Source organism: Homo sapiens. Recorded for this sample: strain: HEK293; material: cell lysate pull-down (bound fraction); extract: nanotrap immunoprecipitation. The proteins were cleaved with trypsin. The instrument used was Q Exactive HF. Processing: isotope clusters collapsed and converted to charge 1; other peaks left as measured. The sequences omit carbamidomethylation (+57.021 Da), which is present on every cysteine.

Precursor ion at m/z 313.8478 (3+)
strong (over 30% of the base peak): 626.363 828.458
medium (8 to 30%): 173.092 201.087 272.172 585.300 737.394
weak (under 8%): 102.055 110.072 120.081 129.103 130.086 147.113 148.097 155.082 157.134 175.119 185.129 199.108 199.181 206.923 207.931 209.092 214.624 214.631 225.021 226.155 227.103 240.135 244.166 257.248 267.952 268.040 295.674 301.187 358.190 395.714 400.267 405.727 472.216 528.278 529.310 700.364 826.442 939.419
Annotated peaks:
175.119,y1
272.172,y2
400.267,y3
529.310,y4
626.363,y5
826.442,y7
185.129,b2
737.394,y6-H2O
157.134,a2
173.092,internal AE-CO
199.108,internal EP-CO
201.087,internal AE
209.092,internal EP-H2O
226.155,internal KP
227.103,internal EP
102.055,imm. E
Best candidate: LAEPEKPR [secure]
Modified residues: none
Molecular formula: C41H70N12O13
Calculated mass: 938.5185 Da
Mass error: +3.2 ppm
Intensity explained: 64%
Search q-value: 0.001
From protein: E3 ubiquitin-protein ligase makorin-2 (MKRN2, Q9H000)
Location: 354-361
Measured neutral mass: 938.522 Da